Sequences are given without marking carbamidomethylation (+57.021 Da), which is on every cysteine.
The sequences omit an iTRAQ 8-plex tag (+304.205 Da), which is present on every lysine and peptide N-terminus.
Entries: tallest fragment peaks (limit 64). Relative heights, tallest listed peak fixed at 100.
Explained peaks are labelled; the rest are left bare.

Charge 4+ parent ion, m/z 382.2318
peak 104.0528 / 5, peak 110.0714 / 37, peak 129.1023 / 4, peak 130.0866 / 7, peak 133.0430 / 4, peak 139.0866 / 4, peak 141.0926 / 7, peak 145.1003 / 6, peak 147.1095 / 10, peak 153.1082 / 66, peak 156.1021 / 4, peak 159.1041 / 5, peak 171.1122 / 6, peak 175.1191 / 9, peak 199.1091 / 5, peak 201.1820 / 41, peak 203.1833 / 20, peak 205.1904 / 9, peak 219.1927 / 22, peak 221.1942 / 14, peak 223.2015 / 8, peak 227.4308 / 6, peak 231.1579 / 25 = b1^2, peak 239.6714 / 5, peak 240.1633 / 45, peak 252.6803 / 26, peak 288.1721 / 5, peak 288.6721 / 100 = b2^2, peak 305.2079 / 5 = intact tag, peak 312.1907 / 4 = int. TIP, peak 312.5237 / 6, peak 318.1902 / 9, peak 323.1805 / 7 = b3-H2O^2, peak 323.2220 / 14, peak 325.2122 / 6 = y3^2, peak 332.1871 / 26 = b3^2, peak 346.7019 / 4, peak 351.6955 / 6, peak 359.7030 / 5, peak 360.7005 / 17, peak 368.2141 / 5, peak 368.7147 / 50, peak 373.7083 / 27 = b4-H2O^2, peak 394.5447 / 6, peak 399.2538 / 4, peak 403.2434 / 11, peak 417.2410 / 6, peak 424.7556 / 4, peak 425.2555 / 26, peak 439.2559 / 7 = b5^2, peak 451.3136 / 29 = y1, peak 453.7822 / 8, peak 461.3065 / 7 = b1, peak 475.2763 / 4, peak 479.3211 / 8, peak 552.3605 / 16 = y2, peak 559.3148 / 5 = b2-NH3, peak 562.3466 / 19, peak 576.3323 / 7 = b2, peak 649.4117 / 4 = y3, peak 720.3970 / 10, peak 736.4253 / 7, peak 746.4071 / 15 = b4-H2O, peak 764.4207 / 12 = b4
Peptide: RN[Deamidated]STIPTK
How sure: confident, 99%
Mods: deamidation on N2
Formula: C52[13C]14H116N18[15N]2O20
Calculated monoisotopic mass: 1524.9085 Da
Precursor error: -6.8 ppm
Share of listed intensity explained: 33%
Order not fixed by the main ion series: none

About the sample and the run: The analysed material came from Capra hircus. Experimental condition: strain: Anhui white goat; material: ovary; itraq mix: prepubertal and pubertal ovaries. Digestion of the proteins employed trypsin. The instrument used was Q Exactive HF.